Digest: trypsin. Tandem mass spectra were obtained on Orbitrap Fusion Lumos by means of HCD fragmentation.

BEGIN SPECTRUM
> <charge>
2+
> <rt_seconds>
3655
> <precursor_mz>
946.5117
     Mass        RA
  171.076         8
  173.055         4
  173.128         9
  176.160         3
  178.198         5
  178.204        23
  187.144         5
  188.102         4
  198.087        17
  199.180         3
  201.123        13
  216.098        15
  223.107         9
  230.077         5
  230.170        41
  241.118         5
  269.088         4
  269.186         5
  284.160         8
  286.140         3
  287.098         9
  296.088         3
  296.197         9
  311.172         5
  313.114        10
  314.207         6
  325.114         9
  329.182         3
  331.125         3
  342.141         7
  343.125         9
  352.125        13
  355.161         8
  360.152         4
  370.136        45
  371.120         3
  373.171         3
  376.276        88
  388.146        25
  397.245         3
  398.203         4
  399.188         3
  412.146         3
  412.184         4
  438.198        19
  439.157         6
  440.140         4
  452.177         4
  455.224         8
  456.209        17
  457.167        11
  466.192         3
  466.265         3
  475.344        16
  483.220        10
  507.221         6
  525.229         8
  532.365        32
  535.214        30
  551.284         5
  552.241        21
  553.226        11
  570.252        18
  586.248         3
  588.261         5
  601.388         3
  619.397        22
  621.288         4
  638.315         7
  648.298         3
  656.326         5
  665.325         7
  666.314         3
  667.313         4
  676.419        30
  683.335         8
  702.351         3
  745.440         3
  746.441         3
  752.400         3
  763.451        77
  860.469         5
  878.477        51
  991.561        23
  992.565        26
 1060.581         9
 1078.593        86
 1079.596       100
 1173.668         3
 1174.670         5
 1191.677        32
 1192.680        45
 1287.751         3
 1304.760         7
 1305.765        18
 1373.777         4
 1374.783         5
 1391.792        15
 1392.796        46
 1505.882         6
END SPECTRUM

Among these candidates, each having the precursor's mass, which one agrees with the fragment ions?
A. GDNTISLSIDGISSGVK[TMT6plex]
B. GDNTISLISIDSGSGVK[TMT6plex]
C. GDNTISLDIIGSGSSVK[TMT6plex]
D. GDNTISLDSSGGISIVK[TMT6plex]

Option B. b and y ions matched: 12 for A, 16 for B, 9 for C and 9 for D.

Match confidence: near certain
Assigned peaks:
ion	m/z
b2	173.055
int IS-28	173.128
int NT-28	188.102
int NT-18	198.087
int IS	201.123
int NT	216.098
int DN	230.077
cleaved tag	230.170
b3-18	269.088
b3	287.098
int ISL-18	296.197
int NTI-18	311.172
int DNT-18	313.114
int ISL	314.207
int NTI	329.182
int DNT	331.125
a4	360.152
b4-18	370.136
b4-17	371.120
int IDSG	373.171
y1	376.276
b4	388.146
y2	475.344
b5-18	483.220
y3	532.365
b6-18	570.252
b6	588.261
y4-18	601.388
y4	619.397
y5	676.419
b7-18	683.335
y6-18	745.440
y6	763.451
y7-18	860.469
y7	878.477
y8	991.561
y8 iso1	992.565
y9-18	1060.581
y9	1078.593
y9 iso1	1079.596
y10-18	1173.668
y10-18 iso1	1174.670
y10	1191.677
y10 iso1	1192.680
y11	1304.760
y12-18	1373.777
y12-18 iso1	1374.783
y12	1391.792